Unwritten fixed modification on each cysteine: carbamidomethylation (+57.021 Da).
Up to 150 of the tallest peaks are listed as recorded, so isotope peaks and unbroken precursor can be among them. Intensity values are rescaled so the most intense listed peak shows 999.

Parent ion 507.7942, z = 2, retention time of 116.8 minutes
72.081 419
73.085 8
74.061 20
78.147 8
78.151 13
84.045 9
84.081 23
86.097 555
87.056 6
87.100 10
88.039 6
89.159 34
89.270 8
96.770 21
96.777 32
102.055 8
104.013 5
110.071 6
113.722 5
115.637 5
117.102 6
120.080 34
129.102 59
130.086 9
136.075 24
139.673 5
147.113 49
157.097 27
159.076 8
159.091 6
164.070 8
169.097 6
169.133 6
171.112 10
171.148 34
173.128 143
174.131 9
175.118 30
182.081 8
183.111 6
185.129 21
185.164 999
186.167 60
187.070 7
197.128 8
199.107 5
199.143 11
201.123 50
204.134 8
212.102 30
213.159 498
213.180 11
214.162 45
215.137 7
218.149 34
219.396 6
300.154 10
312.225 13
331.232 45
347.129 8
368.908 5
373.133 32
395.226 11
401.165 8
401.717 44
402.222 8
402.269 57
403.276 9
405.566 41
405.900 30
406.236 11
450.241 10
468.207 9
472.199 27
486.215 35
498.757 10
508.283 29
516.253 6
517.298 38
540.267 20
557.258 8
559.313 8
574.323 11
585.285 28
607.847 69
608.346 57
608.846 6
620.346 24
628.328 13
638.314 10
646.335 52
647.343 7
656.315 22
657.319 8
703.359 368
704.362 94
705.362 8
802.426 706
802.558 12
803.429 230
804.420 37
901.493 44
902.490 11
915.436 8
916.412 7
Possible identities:
* LVVGEDALAK - high
Modified residues: none
Mass error: -1.8 ppm
Explained intensity: 81%
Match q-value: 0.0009
Order not fixed by the main ion series: none
Peak identities: 185.16 a2, 802.43 y8, 86.10 imm(L/I), 213.16 b2, 72.08 imm(V), 703.36 y7, 803.43 y8 13C, 704.36 y7 13C, 186.17 a2 13C, 129.10 y1-18, 402.27 y4, 646.34 y6, 201.12 y2-17, 147.11 y1, 214.16 b2 13C, 331.23 y3, 401.72 y8^2, 901.49 y9, 517.30 y5, 218.15 y2, 171.15 int(VV-28), 373.13 int(GEDA), 157.10 int(VG), 84.08 imm(K-17), 185.13 int(AL), 628.33 y6-18, 312.23 b3, 199.14 int(VV), 902.49 y9 13C, 300.15 int(DAL), 87.10 imm(L/I) 13C, 130.09 y1-17, 84.05 imm(E-18), 705.36 y7 13C2, 401.17 int(VGED), 402.22 y8^2 13C, 159.08 int(GE-28), 102.06 imm(E), 73.09 imm(V) 13C, 187.07 int(GE), 647.34 y6 13C, 88.04 imm(D)

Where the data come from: Recorded for this sample: organism: Synechococcus; treatment: cyanophage infection. The sample was digested using trypsin. Instrument used: Q Exactive. Fragmentation used: HCD.